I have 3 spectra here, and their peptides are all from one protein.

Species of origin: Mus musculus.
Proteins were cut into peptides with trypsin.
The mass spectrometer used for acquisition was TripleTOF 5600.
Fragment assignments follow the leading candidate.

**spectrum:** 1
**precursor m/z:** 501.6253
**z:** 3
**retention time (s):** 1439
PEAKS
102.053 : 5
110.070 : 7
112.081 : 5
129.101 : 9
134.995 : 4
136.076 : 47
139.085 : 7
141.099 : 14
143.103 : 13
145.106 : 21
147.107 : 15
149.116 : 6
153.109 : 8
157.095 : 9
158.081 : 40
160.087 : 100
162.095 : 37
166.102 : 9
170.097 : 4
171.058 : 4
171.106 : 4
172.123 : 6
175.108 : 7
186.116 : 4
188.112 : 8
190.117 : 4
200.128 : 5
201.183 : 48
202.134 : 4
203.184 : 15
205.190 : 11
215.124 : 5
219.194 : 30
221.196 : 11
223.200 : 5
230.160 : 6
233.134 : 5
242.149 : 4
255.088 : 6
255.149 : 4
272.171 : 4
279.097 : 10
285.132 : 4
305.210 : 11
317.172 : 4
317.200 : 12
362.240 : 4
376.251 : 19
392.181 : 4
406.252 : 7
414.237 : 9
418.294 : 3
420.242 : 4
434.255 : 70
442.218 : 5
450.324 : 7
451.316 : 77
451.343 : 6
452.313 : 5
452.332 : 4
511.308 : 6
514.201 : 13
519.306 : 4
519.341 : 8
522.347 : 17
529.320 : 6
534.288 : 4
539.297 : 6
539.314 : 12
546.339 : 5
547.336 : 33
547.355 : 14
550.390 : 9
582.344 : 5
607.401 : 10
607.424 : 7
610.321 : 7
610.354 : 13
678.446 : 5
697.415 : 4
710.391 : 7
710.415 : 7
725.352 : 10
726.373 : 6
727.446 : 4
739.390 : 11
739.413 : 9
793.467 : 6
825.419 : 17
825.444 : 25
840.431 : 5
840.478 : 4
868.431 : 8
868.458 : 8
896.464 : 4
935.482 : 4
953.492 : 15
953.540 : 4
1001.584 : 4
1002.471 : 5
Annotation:
m/z 102.053: Imm-E
m/z 136.076: Imm-Y
m/z 305.210: intact tag
m/z 392.181: internal LYD
m/z 406.252: a1
m/z 434.255: b1
m/z 451.316: y1
m/z 519.341: a2
m/z 529.320: b2-H2O
m/z 547.336: b2
m/z 550.390: y2
m/z 607.401: y3
m/z 678.446: y4
m/z 710.391: b3
m/z 793.467: y5
m/z 825.419: b4
m/z 896.464: b5
m/z 935.482: b6-H2O
m/z 953.492: b6
Assignment: (itraq8)-ELYDAGVK(itraq8) 0.99

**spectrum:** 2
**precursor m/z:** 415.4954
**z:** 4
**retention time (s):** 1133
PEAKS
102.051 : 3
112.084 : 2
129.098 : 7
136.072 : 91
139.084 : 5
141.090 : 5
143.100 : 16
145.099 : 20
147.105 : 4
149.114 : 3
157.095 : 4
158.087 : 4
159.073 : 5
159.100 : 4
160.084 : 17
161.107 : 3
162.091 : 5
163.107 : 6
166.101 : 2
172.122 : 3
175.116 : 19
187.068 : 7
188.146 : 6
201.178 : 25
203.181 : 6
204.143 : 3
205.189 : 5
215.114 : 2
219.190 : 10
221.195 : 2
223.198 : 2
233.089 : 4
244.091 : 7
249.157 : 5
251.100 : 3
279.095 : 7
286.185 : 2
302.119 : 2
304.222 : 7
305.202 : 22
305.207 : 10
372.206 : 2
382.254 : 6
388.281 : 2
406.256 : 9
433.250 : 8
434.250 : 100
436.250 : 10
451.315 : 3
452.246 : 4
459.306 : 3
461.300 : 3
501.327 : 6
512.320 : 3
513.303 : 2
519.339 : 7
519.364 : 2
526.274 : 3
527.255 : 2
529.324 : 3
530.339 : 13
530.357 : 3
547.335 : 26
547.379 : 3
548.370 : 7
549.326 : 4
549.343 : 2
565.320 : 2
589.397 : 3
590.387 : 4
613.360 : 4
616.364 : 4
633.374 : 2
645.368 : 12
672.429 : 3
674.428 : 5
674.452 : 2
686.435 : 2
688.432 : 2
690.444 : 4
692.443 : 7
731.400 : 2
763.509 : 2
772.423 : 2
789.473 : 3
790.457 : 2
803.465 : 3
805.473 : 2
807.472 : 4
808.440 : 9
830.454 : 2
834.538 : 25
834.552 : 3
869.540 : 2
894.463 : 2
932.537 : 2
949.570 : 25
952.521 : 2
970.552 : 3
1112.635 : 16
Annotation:
m/z 136.072: Imm-Y
m/z 175.116: y1
m/z 244.091: internal DAG
m/z 382.254: y4²⁺
m/z 406.256: a1
m/z 434.250: b1
m/z 519.339: a2
m/z 529.324: b2-H2O
m/z 547.335: b2
m/z 589.397: internal GVK(itraq8)
m/z 590.387: y2-NH3
m/z 613.360: y8²⁺
m/z 763.509: y4
m/z 834.552: y5
m/z 932.537: y6-NH3
m/z 949.570: y6
m/z 1112.635: y7
Assignment: (itraq8)-ELYDAGVK(itraq8)R 0.99

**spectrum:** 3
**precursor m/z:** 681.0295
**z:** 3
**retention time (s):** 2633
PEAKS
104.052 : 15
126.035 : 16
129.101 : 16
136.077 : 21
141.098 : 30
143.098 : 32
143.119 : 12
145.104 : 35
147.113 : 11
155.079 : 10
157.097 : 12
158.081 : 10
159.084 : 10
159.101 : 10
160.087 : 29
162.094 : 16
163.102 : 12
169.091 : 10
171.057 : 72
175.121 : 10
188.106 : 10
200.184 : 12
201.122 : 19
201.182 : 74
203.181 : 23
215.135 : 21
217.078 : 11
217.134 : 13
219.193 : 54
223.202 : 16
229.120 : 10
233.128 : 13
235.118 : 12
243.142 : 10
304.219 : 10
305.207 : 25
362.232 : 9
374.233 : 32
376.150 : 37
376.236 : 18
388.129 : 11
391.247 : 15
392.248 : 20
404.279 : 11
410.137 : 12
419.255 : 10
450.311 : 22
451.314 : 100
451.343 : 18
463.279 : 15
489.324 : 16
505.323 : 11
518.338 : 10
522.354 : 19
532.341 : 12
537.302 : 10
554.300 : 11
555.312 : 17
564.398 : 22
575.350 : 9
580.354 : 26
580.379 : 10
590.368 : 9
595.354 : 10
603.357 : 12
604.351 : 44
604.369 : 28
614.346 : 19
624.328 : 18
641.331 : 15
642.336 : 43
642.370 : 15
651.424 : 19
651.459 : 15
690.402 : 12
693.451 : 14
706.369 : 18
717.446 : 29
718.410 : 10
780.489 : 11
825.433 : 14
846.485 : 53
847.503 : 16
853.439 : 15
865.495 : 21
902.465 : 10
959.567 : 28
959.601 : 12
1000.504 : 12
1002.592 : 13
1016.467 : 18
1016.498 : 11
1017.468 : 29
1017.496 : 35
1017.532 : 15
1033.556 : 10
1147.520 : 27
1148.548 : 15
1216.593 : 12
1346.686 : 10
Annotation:
m/z 104.052: Imm-M
m/z 136.077: Imm-Y
m/z 392.248: b1
m/z 451.314: y1
m/z 537.302: b2-H2O
m/z 555.312: b2
m/z 564.398: y2
m/z 614.346: a3
m/z 624.328: b3-H2O
m/z 642.336: b3
m/z 651.424: y3
m/z 780.489: y4
m/z 825.433: y11²⁺
m/z 902.465: b5
m/z 1017.496: b6
m/z 1148.548: b7
Assignment: (itraq8)-SYSPYDMLESIK(itraq8) 0.99

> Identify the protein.
Annexin A2 (Anxa2, P07356).

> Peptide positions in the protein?
ELYDAGVK (197-204), ELYDAGVKR (197-205), SYSPYDMLESIK (234-245).

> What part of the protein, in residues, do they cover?
21/339 residues (6%).